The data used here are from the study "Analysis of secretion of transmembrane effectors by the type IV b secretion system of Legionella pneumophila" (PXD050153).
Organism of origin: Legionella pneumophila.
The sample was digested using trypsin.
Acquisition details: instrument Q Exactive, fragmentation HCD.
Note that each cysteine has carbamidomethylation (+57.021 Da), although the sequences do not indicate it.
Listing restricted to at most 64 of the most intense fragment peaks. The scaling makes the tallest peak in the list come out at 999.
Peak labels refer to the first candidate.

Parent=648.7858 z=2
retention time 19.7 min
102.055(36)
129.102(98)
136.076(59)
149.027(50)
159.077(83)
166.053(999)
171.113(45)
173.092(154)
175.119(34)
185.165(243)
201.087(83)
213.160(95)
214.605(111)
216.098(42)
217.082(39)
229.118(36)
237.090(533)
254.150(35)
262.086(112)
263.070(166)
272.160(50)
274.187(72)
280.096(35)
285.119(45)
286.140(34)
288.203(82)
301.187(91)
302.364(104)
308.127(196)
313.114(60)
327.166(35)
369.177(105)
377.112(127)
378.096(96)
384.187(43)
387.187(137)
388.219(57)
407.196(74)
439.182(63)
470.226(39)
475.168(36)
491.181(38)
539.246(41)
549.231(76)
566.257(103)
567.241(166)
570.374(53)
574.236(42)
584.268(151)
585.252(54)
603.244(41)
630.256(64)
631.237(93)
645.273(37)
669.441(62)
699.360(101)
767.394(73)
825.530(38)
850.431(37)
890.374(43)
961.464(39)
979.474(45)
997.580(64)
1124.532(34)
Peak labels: 166.053 y1, 237.090 y2, 308.127 y3, 407.196 y4, 159.077 b2, 890.374 b9, 173.092 y2-CH4SO, 285.119 b4-H2O, 387.187 int. GLSE, 475.168 int. SEEE, 102.055 imm E
Match: ASSGLSEEEVAAM(ox) [0.80]